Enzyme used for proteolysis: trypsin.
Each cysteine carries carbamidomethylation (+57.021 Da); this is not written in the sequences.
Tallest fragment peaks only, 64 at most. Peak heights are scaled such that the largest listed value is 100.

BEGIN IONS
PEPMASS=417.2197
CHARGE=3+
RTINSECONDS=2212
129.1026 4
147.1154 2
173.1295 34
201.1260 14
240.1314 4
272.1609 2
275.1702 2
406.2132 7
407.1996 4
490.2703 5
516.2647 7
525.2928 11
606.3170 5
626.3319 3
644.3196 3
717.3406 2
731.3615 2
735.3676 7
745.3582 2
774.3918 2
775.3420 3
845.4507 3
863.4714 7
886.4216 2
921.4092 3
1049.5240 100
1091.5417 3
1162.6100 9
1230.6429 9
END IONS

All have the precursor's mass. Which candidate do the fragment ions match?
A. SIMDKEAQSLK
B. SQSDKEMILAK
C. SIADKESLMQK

C, sequence SIADKESLMQK. The number of matched b and y ions is 4 for A, 2 for B and 12 for C.

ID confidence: very strong
Fragment annotation:
  147.1154 y1
  275.1702 y2
  406.2132 y3
  606.3170 y5
  735.3676 y6
  863.4714 y7
  1049.5240 y9
  1162.6100 y10
  201.1260 b2
  272.1609 b3
  644.3196 b6
  731.3615 b7
  129.1026 y1-18
  845.4507 y7-18
  516.2647 y9-18^2
  173.1295 a2